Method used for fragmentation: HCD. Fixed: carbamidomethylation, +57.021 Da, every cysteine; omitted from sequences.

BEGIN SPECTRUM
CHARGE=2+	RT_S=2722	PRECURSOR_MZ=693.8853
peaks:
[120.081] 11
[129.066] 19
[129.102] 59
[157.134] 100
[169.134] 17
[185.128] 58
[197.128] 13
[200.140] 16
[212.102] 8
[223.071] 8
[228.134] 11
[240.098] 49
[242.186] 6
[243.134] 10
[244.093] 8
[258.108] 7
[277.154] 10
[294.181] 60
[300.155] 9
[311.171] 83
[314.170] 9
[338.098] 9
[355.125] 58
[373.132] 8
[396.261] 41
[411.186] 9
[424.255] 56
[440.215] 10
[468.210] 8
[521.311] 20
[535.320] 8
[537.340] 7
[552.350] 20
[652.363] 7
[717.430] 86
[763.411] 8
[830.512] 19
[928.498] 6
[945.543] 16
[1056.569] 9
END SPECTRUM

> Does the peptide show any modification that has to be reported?
No, none to report.

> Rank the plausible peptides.
ALEQDLPVNIKF - very high

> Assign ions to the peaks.
157.134  a2
717.430  y6
311.171  int(PVN)
294.181  y2
355.125  int(EQD-H2O)
185.128  b2
424.255  int(LPVN)
240.098  int(EQ-H2O)
521.311  y4
552.350  int(PVNIK)
830.512  y7
169.134  int(PV-CO)
200.140  int(NI-CO)
945.543  y8
197.128  int(PV)
228.134  int(NI)
120.081  immonium F
277.154  y2-NH3
243.134  int(LE)
314.170  b3
1056.569  y9-NH3
244.093  int(QD)
373.132  int(EQD)
258.108  int(EQ)
242.186  int(IK)